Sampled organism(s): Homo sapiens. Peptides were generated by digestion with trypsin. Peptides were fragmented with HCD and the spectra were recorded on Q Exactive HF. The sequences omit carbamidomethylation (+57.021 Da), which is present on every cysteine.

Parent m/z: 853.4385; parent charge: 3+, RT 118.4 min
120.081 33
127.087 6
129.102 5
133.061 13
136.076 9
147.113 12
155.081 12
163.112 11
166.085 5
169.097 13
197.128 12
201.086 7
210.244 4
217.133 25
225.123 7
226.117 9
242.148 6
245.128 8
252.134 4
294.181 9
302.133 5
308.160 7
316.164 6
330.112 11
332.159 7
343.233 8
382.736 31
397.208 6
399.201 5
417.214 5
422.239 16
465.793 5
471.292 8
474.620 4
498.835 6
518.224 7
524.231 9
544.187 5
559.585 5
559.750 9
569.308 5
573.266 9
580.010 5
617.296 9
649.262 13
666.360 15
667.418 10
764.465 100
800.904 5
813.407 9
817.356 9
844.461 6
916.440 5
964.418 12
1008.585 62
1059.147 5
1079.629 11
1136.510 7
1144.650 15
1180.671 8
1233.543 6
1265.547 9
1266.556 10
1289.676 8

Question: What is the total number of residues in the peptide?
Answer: Residue count: 25.

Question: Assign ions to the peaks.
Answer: 120.08: Imm-F; 127.09: a2+; 129.10: y1-H2O+; 136.08: Imm-Y; 147.11: y1+; 155.08: b2+; 169.10: int PA; 197.13: int PV; 201.09: int AE; 217.13: int PF-CO; 226.12: b3+; 245.13: int PF; 294.18: int PPV; 302.13: int TAE; 316.16: int PAF; 332.16: int PAY; 343.23: y3+; 382.74: y8++; 417.21: int PAFT; 422.24: int PPVGA; 471.29: y5+; 518.22: b5+; 617.30: int PAFTAE; 649.26: b6+; 667.42: y7+; 764.47: y8+; 817.36: b8+; 964.42: b9+; 1008.59: y10+; 1079.63: y11+; 1136.51: b11+; 1180.67: y12+; 1265.55: b12+; 1266.56: b12+ 13C

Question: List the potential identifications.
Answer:
1) GPAYEMPAFTAELTAPFPPVGAPVK, 0.99

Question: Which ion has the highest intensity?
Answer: The peak at m/z 764.465 is assigned to y8+, which represents the last 8 residues (PPVGAPVK), charge 1+.

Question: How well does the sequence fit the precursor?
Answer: A theoretical m/z of 853.4382 puts the error at +0.4 ppm.

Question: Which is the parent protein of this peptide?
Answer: Collagen alpha-1(VIII) chain (COL8A1, P27658), residues 610 to 634.

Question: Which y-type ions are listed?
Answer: y1, y3, y5, y7, y8, y10, y11 and y12.